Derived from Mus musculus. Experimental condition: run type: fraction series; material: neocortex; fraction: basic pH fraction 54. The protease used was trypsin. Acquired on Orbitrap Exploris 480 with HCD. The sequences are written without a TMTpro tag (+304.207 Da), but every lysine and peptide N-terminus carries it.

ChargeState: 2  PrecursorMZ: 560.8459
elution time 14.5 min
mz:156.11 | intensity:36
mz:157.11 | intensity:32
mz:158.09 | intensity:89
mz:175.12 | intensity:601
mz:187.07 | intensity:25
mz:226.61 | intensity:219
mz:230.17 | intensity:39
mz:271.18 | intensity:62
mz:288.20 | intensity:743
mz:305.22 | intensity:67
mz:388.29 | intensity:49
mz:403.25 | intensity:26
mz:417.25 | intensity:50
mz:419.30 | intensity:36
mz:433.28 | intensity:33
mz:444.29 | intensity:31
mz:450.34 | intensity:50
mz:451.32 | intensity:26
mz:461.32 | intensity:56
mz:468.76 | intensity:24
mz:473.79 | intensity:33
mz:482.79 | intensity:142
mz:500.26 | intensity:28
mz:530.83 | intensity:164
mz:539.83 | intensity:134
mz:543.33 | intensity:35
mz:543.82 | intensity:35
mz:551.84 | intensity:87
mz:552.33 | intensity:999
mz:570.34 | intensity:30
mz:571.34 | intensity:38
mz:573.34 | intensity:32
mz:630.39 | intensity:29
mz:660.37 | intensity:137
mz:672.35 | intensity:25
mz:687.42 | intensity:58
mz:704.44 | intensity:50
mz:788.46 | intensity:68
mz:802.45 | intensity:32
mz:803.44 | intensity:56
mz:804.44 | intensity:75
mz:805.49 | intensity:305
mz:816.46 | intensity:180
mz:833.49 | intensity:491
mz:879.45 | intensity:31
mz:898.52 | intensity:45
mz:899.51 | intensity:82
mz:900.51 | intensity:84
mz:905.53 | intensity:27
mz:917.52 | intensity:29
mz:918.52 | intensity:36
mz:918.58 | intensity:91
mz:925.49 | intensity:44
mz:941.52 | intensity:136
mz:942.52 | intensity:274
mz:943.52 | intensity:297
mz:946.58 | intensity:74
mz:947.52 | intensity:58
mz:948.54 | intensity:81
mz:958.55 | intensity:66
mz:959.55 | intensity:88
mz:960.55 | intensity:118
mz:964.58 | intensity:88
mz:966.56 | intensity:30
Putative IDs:
1. RSVGELR 95%
Formula: C41[13C]7H86N14[15N]2O14 | Error: +7.8 ppm | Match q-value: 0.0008 | From protein: Inositol-trisphosphate 3-kinase A (Itpka, Q8R071) | Protein's organism: Mus musculus | Precursor neutral mass: 1119.677 Da
Annotated peaks: 175.12 -> y1 +R; 288.20 -> y2 +L; 417.25 -> y3 +E; 573.34 -> y5 +VG; 660.37 -> y6 +S; 461.32 -> b1 +R; 704.44 -> b4 +SVG; 833.49 -> b5 +E; 473.79 -> b6++ +L; 157.11 -> y1-H2O; 158.09 -> y1-NH3; 271.18 -> y2-NH3; 630.39 -> b3-NH3; 687.42 -> b4-NH3; 816.46 -> b5-NH3; 805.49 -> a5; 551.84 -> p-H2O++; 552.33 -> p-NH3++; 187.07 -> int(GE); 305.22 -> whole tag